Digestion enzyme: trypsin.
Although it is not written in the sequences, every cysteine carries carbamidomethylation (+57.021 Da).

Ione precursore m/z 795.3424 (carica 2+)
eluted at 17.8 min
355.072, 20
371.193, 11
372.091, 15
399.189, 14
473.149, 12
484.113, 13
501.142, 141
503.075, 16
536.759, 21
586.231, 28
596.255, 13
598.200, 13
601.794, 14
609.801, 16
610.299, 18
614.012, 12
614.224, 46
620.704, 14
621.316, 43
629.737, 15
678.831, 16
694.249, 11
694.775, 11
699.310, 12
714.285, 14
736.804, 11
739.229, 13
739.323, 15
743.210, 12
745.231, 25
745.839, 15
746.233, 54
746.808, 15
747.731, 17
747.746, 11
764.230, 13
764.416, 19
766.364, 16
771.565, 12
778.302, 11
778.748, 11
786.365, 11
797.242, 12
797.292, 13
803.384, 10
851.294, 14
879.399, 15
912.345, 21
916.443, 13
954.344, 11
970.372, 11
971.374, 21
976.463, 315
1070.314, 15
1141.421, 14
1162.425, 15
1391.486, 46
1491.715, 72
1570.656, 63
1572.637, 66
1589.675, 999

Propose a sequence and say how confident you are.
Y(ph)QELPNSGPPHDR - confident

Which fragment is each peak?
[(355.072, "b2-NH3"), (371.193, "internal-QEL"), (372.091, "b2"), (473.149, "a3"), (484.113, "b3-NH3"), (501.142, "b3"), (536.759, "y10-NH3^2"), (586.231, "a4"), (609.801, "y11^2"), (610.299, "y11^2 13C"), (614.224, "b4"), (621.316, "y5"), (694.249, "b5-NH3"), (879.399, "y8"), (912.345, "b7"), (976.463, "y9"), (1589.675, "precursor")]

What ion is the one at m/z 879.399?
The peak at m/z 879.399 comes from y8, that is, the last 8 residues (NSGPPHDR), charge 1+.

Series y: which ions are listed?
y5, y8, y9 and y11.

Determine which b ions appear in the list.
b2, b3, b4 and b7.

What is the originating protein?
Interferon-induced, double-stranded RNA-activated protein kinase (EIF2AK2, P19525), residues 27 to 39.